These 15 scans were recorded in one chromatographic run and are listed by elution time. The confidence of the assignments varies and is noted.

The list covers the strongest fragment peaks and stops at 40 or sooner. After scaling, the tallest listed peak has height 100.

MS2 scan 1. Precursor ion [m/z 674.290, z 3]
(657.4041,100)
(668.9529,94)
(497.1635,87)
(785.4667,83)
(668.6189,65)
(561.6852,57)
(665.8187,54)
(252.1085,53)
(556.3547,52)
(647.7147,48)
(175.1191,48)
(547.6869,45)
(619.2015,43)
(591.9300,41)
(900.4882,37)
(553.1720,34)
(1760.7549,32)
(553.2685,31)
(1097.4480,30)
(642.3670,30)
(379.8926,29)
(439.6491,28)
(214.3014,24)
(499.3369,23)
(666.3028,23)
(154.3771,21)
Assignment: DDEHDEHDENGATGPVKR
Confidence: 0.90
Mods: none
Molecular formula: C80H121N27O35
Theoretical neutral mass: 2019.8518 Da
Explained intensity: 53%
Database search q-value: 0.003
Organism: Homo sapiens
Measured neutral mass: 2019.848 Da
Specificity: one end was not made by the enzyme
Fragment ions:
175.1191: y1
439.6491: b7++
497.1635: b4
499.3369: y4
556.3547: y5
561.6852: b9++
657.4041: y6
668.6189: prec-NH3+++
668.9529: prec-NH3+++ 13C
785.4667: y8

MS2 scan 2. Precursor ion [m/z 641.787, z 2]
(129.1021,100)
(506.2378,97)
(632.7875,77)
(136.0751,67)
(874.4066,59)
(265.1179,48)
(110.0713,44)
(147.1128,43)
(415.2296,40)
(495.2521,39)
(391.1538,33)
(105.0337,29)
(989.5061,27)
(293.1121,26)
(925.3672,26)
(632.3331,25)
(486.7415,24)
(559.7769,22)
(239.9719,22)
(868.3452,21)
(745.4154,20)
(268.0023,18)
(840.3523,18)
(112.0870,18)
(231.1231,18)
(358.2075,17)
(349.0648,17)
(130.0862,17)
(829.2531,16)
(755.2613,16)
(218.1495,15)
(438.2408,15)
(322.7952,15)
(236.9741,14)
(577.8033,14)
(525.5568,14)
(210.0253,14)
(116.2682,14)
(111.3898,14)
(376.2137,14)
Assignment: C[+39.9949]KHGEC[+57.0215]IGPNK
Confidence: 0.75
Also possible: none of these [0.25]
Measured neutral mass: 1281.559 Da
Fragment ions:
110.0713: Imm-H
129.1021: y1-H2O
130.0862: y1-NH3
147.1128: y1
358.2075: y3
391.1538: b3-H2O
415.2296: y4
506.2378: y9++
632.7875: prec-H2O++
755.2613: b6
840.3523: a7
868.3452: b7
874.4066: y8
925.3672: b8

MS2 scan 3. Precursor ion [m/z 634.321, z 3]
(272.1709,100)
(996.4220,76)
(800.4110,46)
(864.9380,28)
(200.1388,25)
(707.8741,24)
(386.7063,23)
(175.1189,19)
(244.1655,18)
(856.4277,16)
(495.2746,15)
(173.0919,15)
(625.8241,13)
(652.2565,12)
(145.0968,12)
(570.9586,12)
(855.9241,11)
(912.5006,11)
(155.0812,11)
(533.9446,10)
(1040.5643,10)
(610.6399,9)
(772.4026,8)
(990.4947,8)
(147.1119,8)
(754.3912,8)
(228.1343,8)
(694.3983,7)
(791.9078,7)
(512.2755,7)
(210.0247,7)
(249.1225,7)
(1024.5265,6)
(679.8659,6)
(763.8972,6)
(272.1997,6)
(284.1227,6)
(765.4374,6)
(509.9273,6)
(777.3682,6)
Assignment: ATEGQGSEQKIPGATN[+0.9840]RR
Confidence: 0.80
Also possible: none of these [0.20]
Measured neutral mass: 1899.941 Da
Fragment ions:
145.0968: a2
155.0812: b2-H2O
173.0919: b2
175.1189: y1
284.1227: b3-H2O
386.7063: y7++
533.9446: y15+++
610.6399: y17+++
707.8741: y13++
754.3912: y7-H2O
772.4026: y7
791.9078: y15-NH3++
800.4110: y15++
855.9241: y16-H2O++
856.4277: y16-NH3++
864.9380: y16++

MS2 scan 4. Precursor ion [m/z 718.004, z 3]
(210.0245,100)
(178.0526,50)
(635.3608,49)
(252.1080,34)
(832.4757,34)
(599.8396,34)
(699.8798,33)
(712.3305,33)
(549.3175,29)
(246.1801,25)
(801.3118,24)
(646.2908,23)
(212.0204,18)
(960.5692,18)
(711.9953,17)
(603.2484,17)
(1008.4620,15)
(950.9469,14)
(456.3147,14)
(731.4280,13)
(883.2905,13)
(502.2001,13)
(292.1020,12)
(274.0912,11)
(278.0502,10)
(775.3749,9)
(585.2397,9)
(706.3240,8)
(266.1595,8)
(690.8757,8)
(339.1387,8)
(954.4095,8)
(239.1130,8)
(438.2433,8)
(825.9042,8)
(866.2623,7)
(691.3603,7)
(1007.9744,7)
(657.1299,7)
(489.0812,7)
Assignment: HNSYTC[+47.9847]EATHKTSTSPIVK
Confidence: 0.90
Mods: trioxidation on C6
Molecular formula: C89H142N26O34S
Theoretical neutral mass: 2150.9902 Da
Explained intensity: 62%
Measured neutral mass: 2150.990 Da
Fragment ions:
239.1130: int TH
246.1801: y2
252.1080: b2
266.1595: int HK
339.1387: b3
438.2433: int ATHK
456.3147: y4
502.2001: b4
549.3175: y10++
585.2397: b5-H2O
599.8396: y11++
603.2484: b5
635.3608: y12++
690.8757: y13-H2O++
691.3603: y13-NH3++
699.8798: y13++
711.9953: prec-H2O+++
712.3305: prec-NH3+++
731.4280: y7
775.3749: y14++
825.9042: y15++
832.4757: y8
866.2623: b7-NH3
883.2905: b7
950.9469: y17++
960.5692: y9
1007.9744: y18++

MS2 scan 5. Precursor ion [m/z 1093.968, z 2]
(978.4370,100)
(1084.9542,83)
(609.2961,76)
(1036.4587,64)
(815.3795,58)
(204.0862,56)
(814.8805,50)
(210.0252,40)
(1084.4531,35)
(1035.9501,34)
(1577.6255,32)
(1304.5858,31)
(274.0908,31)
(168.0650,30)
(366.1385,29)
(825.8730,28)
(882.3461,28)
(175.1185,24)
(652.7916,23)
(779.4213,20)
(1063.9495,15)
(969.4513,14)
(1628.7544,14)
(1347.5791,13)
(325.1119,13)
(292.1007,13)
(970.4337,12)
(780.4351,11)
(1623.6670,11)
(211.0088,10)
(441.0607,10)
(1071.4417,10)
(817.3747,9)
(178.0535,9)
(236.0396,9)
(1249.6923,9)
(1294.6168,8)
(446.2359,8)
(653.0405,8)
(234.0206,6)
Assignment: DDGYSTKDSYSSRDYPSSR via the M+1 peak
Confidence: 0.90
Mods: none
Molecular formula: C90H132N26O38
Theoretical neutral mass: 2184.9196 Da
Explained intensity: 50%
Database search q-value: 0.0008
Measured neutral mass: 2185.921 Da (M+1 peak)
Fragment ions:
175.1185: y1
446.2359: y4
609.2961: y5
652.7916: y11++
882.3461: b8
978.4370: y17++
1035.9501: y18++
1036.4587: y18++ 13C
1084.4531: prec-H2O++
1084.9542: prec-NH3++
1304.5858: y11
1577.6255: b14

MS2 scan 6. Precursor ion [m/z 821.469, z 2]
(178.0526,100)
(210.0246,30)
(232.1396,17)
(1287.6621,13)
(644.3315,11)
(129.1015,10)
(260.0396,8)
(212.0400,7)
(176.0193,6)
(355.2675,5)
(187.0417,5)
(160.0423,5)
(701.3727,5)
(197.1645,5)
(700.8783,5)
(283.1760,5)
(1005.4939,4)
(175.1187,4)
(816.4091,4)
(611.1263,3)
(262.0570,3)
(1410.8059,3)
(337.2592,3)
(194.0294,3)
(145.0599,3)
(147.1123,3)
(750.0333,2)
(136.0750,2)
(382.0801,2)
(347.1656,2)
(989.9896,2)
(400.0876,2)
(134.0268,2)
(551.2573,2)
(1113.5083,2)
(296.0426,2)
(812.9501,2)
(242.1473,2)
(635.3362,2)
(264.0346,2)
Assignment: KLLPGKGTTGTQLN[+0.9840]GR
Confidence: 0.90
Mods: deamidation on N14
Molecular formula: C70H124N22O23
Theoretical neutral mass: 1640.9210 Da
Explained intensity: 25%
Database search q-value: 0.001
Organism: Homo sapiens
Measured neutral mass: 1640.923 Da
Fragment ions:
175.1187: y1
232.1396: y2
283.1760: int PGK
337.2592: b3-H2O
347.1656: y3
355.2675: b3
635.3362: y13-H2O++
644.3315: y13++
700.8783: y14++
812.9501: prec-NH3++
1005.4939: y10
1287.6621: y13
1410.8059: b14

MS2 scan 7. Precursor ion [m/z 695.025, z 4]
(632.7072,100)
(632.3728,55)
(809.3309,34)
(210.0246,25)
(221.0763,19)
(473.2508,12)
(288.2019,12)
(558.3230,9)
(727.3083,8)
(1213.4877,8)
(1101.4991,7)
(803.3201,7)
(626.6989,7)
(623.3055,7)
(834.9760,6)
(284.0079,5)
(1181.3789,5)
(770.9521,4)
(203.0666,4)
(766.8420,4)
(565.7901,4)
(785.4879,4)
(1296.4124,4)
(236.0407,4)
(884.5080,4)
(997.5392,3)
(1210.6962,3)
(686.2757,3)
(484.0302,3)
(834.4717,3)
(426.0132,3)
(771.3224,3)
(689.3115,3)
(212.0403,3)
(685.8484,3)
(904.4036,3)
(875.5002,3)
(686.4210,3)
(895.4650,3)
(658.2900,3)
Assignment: GTGDSLRESKVN[+0.9840]GDDHHEEDMDMSD
Confidence: 0.65
Also possible: none of these [0.35]
Measured neutral mass: 2776.071 Da
Fragment ions:
203.0666: y2-H2O
221.0763: y2
565.7901: b11++
623.3055: b12++
727.3083: b20+++
766.8420: b15++
809.3309: b22+++
1213.4877: b22++

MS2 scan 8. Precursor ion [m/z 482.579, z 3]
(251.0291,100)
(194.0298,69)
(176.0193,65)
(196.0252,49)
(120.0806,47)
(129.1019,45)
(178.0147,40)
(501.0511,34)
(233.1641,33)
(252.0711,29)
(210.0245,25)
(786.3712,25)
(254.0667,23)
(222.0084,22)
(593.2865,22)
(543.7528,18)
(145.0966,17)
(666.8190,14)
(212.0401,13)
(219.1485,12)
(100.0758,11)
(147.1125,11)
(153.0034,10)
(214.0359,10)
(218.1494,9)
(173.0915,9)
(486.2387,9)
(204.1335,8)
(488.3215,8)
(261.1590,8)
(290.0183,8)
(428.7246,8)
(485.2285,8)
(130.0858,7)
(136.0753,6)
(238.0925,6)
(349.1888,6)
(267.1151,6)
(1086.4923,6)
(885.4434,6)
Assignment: IFVN[+0.9840]DDRHVMAK
Confidence: 0.99
Mods: deamidation on N4
Molecular formula: C63H100N18O19S
Theoretical neutral mass: 1444.7133 Da
Explained intensity: 28%
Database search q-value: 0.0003
Measured neutral mass: 1444.715 Da
Fragment ions:
120.0806: Imm-F
129.1019: y1-H2O
130.0858: y1-NH3
147.1125: y1
218.1494: y2
233.1641: a2
261.1590: b2
349.1888: y3
428.7246: y7++
486.2387: y8++
543.7528: y9++
593.2865: y10++
666.8190: y11++
1086.4923: y9

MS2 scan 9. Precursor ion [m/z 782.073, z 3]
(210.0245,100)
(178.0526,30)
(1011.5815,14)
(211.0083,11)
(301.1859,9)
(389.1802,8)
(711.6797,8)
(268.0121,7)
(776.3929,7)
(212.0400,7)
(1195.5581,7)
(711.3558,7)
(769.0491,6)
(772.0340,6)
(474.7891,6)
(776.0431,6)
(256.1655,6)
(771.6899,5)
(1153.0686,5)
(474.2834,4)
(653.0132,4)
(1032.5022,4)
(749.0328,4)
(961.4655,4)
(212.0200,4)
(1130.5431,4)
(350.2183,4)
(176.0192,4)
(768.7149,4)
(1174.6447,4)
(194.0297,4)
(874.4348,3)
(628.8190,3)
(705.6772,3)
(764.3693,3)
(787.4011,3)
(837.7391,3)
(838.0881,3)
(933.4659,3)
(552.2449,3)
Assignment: VLHEGLHNHHTEKSLSHSPGK
Confidence: 0.55
Also possible: none of these [0.45]
Measured neutral mass: 2343.197 Da
Fragment ions:
301.1859: y3
350.2183: b3
711.3558: y19+++
776.3929: prec-NH3+++
933.4659: y17++

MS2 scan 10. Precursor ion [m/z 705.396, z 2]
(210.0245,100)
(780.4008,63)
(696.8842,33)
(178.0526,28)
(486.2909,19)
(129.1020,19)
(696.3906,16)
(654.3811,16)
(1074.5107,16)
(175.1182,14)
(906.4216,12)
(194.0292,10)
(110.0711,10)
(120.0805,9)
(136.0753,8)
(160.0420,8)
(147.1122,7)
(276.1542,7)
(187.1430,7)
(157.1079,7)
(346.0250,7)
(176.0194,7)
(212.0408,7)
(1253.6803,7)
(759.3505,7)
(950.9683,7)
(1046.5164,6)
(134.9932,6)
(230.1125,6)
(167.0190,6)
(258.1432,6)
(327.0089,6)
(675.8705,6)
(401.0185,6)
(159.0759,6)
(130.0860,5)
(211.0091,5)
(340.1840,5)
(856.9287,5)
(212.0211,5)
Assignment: RPAELGQQELLR
Confidence: 0.60
Also possible: none of these [0.40]
Measured neutral mass: 1408.777 Da
Fragment ions:
157.1079: y1-H2O
175.1182: y1
696.3906: prec-H2O++
696.8842: prec-NH3++
1253.6803: y11

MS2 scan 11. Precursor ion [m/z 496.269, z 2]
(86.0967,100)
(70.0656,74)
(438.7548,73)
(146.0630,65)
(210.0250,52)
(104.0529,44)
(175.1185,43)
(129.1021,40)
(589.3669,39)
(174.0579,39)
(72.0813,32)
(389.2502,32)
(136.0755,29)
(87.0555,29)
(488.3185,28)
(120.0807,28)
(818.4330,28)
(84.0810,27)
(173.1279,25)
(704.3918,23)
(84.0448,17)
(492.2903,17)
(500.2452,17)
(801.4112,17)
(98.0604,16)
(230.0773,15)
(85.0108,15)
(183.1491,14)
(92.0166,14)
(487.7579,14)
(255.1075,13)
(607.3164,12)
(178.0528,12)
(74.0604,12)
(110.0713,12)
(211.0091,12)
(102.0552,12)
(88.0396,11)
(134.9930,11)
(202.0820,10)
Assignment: DRIDIFGR
Confidence: 0.98
Mods: none
Molecular formula: C43H70N14O13
Theoretical neutral mass: 990.5247 Da
Explained intensity: 29%
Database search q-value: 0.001
Measured neutral mass: 990.523 Da
Specificity: one end was not made by the enzyme
Fragment ions:
86.0967: Imm-L/I
88.0396: a1
120.0807: Imm-F
175.1185: y1
255.1075: b2-NH3
438.7548: y7++
487.7579: prec-NH3++
492.2903: y4
500.2452: b4
607.3164: y5

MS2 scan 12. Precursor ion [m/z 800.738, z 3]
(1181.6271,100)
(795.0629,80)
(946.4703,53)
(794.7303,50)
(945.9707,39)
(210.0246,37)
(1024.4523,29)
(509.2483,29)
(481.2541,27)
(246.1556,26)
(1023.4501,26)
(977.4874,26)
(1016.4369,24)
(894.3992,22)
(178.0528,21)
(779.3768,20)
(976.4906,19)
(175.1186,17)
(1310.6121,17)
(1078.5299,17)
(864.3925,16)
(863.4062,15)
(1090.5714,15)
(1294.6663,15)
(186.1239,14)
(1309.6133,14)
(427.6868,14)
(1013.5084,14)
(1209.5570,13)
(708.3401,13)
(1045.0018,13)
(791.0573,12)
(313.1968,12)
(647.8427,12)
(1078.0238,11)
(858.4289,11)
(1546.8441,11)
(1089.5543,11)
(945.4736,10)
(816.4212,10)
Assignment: VGRPSNIGQAQPIIDQLAEEAR, carrying a calcium ion in place of two protons (+37.947 Da) at an undetermined site
Confidence: 0.40
Also possible: none of these [0.60]
Measured neutral mass: 2399.192 Da
Fragment ions:
175.1186: y1
246.1556: y2
313.1968: b3
794.7303: prec-H2O+++
795.0629: prec-NH3+++
816.4212: y7
1013.5084: b19++
1078.0238: b20++
1078.5299: b20++ 13C
1090.5714: b11-H2O

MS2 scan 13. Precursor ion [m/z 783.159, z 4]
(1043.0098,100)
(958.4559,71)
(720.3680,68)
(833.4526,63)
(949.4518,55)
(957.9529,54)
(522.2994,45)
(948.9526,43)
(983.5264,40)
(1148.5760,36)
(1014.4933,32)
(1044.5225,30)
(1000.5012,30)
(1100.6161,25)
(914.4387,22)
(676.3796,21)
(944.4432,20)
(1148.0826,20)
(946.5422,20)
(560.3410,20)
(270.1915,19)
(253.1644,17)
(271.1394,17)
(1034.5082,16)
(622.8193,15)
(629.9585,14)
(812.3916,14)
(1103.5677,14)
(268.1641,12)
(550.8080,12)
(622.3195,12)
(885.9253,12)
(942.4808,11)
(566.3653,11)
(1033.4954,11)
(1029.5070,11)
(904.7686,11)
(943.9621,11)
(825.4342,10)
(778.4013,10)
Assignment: LRPPPDNQDAYRAEFGSLGPLLC[+57.0215]SQVVK via the M+2 peak
Confidence: 0.90
Mods: carbamidomethylation on C23
Molecular formula: C138H219N39O42S
Theoretical neutral mass: 3126.5921 Da
Explained intensity: 76%
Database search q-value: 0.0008
Organism: Homo sapiens
Measured neutral mass: 3128.607 Da (M+2 peak)
Fragment ions:
253.1644: b2-NH3
268.1641: int LGP
270.1915: b2
522.2994: y9++
550.8080: y10++
560.3410: y5
676.3796: b6
720.3680: y6
778.4013: prec-NH3++++
812.3916: b14++
833.4526: y7
885.9253: b15++
914.4387: b16++
946.5422: y8
948.9526: b17-H2O++
949.4518: b17-NH3++
957.9529: b17++
958.4559: b17++ 13C
1014.4933: b18++
1033.4954: b9
1034.5082: b19-NH3++
1043.0098: b19++
1100.6161: y10
1148.0826: b21++
1148.5760: b21++ 13C

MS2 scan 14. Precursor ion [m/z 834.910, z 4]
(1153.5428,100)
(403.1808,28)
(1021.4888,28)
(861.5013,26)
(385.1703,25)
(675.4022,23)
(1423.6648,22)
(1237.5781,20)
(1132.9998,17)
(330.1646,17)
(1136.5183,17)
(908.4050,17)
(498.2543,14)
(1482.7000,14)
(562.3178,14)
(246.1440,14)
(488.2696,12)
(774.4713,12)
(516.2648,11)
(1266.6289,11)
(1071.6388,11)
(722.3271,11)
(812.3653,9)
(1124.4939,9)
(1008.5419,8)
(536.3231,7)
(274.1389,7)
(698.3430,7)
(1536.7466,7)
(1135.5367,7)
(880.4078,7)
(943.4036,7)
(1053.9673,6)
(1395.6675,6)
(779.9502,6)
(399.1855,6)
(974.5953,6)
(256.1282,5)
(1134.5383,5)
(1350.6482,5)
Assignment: SEMTPEELQKREEEEFNTGPLSVLTQSVK via the M+1 peak
Confidence: 0.75
Also possible: SEMTPEELQKREEEEFN[+0.9840]TGPLSVLTQSVK [0.05]; none of these [0.20]
Deamidation and a 13C precursor both add about 1 Da.
Organism: Homo sapiens
Measured neutral mass: 3335.611 Da (M+1 peak)
Fragment ions, taking the likeliest candidate:
256.1282: int TGP
536.3231: y10++
562.3178: y5
675.4022: y6
774.4713: y7
861.5013: y8
974.5953: y9
1053.9673: b17++
1071.6388: y10
1124.4939: b19-NH3++
1132.9998: b19++

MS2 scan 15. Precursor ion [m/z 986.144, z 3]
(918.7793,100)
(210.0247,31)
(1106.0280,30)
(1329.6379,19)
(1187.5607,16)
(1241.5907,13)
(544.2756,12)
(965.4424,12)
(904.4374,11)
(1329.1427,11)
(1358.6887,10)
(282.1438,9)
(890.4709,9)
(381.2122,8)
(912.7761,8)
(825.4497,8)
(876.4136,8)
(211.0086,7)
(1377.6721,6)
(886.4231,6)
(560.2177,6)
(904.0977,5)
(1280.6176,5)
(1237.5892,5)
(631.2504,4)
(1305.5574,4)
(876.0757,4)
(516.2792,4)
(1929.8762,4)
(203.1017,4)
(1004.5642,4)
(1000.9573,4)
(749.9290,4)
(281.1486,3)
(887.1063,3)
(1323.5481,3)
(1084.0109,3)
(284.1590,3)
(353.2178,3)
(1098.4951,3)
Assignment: TTPPSVYPLAPGSAAQTNSM[+15.9949]VT[+79.9663]LGC[+57.0215]LVK
Confidence: 0.45
Also possible: TTPPSVYPLAPGSAAQTNS[+79.9663]M[+15.9949]VTLGC[+57.0215]LVK [0.15]; TTPPSVYPLAPGSAAQT[+79.9663]NSM[+15.9949]VTLGC[+57.0215]LVK [0.05]; none of these [0.35]
The fragments leave the site open.
Measured neutral mass: 2955.410 Da
Fragment ions, taking the likeliest candidate:
203.1017: b2
282.1438: b3-H2O
284.1590: int PSV
381.2122: int PPSV
544.2756: int PPSVY
886.4231: y25+++
918.7793: y26+++
965.4424: y18++
1000.9573: y19++
1098.4951: y9-H2O
1106.0280: y21++
1187.5607: y22++
1280.6176: y24++
1329.1427: y25++
1329.6379: y25++ 13C
1377.6721: y26++
1929.8762: y18

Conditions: Species listed for the study: Homo sapiens and Mus musculus. Protease: trypsin. The spectra were recorded on Q Exactive.